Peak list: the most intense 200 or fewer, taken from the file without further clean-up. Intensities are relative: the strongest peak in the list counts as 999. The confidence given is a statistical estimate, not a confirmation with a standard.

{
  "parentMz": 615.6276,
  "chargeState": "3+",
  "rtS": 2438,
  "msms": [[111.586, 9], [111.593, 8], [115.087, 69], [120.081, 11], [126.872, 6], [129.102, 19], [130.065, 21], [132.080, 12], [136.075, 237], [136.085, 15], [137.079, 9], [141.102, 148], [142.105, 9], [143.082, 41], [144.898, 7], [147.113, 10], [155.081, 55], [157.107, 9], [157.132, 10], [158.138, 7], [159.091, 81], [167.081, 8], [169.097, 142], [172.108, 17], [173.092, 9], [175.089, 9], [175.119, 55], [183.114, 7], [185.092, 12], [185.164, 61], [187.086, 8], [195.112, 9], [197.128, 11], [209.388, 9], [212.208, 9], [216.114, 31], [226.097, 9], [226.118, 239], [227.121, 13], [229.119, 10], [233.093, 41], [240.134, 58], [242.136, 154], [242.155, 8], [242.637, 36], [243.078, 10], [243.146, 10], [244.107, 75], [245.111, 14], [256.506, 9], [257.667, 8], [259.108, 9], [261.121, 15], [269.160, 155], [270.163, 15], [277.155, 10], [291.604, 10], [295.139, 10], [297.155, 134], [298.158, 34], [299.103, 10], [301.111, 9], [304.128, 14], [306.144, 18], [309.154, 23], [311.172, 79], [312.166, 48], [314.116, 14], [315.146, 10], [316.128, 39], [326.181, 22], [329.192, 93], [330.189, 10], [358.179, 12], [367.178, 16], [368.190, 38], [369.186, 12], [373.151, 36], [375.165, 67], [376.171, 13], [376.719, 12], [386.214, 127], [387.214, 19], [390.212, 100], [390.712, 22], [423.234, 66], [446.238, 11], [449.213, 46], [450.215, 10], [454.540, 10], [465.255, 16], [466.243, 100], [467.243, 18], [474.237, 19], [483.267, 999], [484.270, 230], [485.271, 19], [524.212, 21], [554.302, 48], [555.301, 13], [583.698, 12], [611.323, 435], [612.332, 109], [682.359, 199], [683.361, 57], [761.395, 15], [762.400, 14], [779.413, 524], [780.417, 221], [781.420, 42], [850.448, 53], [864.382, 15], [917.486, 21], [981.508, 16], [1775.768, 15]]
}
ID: AAYSVGWEMAPAGAPGPGR - 0.99
Formula: C82H121N23O24S
Error: -3.6 ppm
From protein: Immunoglobulin superfamily member 8 (IGSF8, Q969P0)
Organism: Homo sapiens
Measured neutral mass: 1843.861 Da
Order not shown by the fragments: S4-E8, P17-G18
Fragment ions:
mz,ion
175.119,y1
329.192,y3
386.214,y4
483.267,y5
242.136,y5^2
554.302,y6
611.323,y7
682.359,y8
779.413,y9
390.212,y9^2
850.448,y10
143.082,b2
306.144,b3
864.382,b8
157.107,y1-18
312.166,y3-17
369.186,y4-17
466.243,y5-17
375.165,b4-18
474.237,b5-18
115.087,a2
141.102,int(AP-28)
155.081,int(PG)
169.097,int(AP)
216.114,int(GW-28)
226.118,int(PAG)
240.134,int(APA)
244.107,int(GW)
297.155,int(APAG)
309.154,int(PGPG)
316.128,int(WE)
373.151,int(GWE)
136.075,imm(Y)
159.091,imm(W)
137.079,imm(Y) M+1
142.105,int(AP-28) M+1
227.121,int(PAG) M+1
242.637,y5^2 M+1
245.111,int(GW) M+1
298.158,int(APAG) M+1
376.171,b4-18 M+1
387.214,y4 M+1
390.712,y9^2 M+1
467.243,y5-17 M+1
484.270,y5 M+1
485.271,y5 M+2
555.301,y6 M+1
612.332,y7 M+1
683.361,y8 M+1
780.417,y9 M+1
781.420,y9 M+2

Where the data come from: The specimen is from Homo sapiens. Precursors were fragmented using HCD.